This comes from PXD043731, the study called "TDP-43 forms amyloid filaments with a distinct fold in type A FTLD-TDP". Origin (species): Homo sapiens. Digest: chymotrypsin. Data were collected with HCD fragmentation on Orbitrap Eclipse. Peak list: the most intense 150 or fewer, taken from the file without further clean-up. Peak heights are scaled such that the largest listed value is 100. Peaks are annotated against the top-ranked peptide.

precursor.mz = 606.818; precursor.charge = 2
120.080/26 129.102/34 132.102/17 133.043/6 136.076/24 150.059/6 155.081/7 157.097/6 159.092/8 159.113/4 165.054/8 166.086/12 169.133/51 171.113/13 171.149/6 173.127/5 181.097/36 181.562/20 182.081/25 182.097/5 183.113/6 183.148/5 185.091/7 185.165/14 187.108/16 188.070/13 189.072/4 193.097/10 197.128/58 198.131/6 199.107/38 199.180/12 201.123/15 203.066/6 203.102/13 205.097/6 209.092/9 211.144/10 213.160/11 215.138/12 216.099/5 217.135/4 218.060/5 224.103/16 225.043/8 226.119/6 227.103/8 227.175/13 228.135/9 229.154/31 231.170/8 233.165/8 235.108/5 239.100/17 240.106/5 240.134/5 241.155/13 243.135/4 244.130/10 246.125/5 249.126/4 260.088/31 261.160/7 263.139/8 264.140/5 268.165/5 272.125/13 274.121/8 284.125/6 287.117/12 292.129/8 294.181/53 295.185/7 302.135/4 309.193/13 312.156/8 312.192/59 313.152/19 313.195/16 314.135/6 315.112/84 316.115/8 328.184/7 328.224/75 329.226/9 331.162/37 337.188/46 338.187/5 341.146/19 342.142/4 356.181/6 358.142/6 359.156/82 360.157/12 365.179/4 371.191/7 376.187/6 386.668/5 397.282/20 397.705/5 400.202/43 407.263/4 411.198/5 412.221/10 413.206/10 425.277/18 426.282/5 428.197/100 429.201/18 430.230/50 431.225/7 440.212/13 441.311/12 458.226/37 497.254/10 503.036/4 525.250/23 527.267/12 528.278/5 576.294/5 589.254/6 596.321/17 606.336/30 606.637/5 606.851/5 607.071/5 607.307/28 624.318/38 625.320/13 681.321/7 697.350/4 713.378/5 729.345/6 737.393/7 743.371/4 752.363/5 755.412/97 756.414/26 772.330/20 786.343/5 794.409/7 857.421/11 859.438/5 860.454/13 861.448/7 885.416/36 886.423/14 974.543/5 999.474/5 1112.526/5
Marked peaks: 132.10 y_1; 231.17 y_2; 328.22 y_3; 441.31 y_4; 755.41 y_7; 187.11 b_2; 302.14 b_3; 359.16 b_4; 458.23 b_5; 772.33 b_8; 885.42 b_9; 213.16 y_2-18; 284.13 b_3-18; 341.15 b_4-18; 440.21 b_5-18; 159.11 a_2; 331.16 a_4; 430.23 a_5; 857.42 a_9; 260.09 int SDG; 272.13 int DGV; 315.11 int PGC[Carbamidomethyl]; 428.20 int PGC[Carbamidomethyl]L; 525.25 int PGC[Carbamidomethyl]LP; 624.32 int PGC[Carbamidomethyl]LPV; 133.04 immonium C(cam); 316.12 int PGC[Carbamidomethyl] 13C; 329.23 y_3 13C; 360.16 b_4 13C; 429.20 int PGC[Carbamidomethyl]L 13C; 625.32 int PGC[Carbamidomethyl]LPV 13C; 756.41 y_7 13C; 886.42 b_9 13C
Best match: VSDGVPGC[Carbamidomethyl]LPVL (high)
Modified residues: carbamidomethylation on C8 | Theoretical neutral mass: 1211.6220 Da | Intensity explained: 40% | Bond coverage: 8 of 11 | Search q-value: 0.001 | Protein match: Methionine--tRNA ligase, cytoplasmic (MARS1, P56192) | Position in protein: 5-16 | Organism: Homo sapiens | Precursor neutral mass: 1211.621 Da | Order not shown by the fragments: V1-S2, P6-C8